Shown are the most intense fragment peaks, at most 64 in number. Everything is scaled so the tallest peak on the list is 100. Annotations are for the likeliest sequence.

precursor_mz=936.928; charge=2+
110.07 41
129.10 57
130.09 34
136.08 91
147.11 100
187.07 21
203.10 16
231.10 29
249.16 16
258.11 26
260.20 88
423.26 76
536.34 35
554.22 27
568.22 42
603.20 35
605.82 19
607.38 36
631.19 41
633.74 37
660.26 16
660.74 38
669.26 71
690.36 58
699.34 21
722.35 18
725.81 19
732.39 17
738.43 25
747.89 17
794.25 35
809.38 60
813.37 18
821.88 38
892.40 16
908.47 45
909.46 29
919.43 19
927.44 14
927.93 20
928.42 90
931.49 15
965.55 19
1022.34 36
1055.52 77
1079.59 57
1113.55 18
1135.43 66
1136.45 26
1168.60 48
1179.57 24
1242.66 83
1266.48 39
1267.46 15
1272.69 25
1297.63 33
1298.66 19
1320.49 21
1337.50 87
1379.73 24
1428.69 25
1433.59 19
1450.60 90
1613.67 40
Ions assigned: y1 +K = 147.11, y2 +L = 260.20, y3 +Y = 423.26, y4 +L = 536.34, y5 +A = 607.38, y6 +M = 738.43, y8 +NI = 965.55, y9 +N = 1079.59, y10 +Y = 1242.66, y11 +H = 1379.73, y11++ = 690.36, y13++ +C(+45.99)N = 821.88, b2 +TE = 231.10, b5 +C(+45.99)NH = 631.19, b6 +Y = 794.25, b8 +NN = 1022.34, b9 +I = 1135.43, b9++ = 568.22, b10 +M = 1266.48, b10++ = 633.74, b11 +A = 1337.50, b11++ = 669.26, b12 +L = 1450.60, b12++ = 725.81, b13 +Y = 1613.67, y1-H2O = 129.10, y1-NH3 = 130.09, y13-NH3++ = 813.37, b11-NH3 = 1320.49, b11-H2O++ = 660.26, b11-NH3++ = 660.74, b12-NH3 = 1433.59, a2 = 203.10, a5 = 603.20, p-H2O++ = 927.93, p-NH3++ = 928.42, imm H = 110.07, imm Y = 136.08
First choice: TEC(+45.99)NHYNNIMALYLK
Est. probability: 99%
Modifications: methylthio (MMTS) blocking on C3
Calculated monoisotopic mass: 1871.8368 Da
Bonds covered: 12 of 14
Species: Rattus norvegicus
Residues the ladder does not order: T1-E2, C3-N4

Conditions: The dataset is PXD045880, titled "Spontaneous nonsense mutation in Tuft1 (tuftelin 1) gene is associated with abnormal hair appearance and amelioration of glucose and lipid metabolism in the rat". Organism of origin: Rattus norvegicus. Recorded for this sample: strain: BXH6 recombinant inbred; material: liver; genotype: Tuft1 nonsense mutant. Proteins were cut into peptides with trypsin. Which instrument and fragmentation? Orbitrap Exploris 480 and HCD.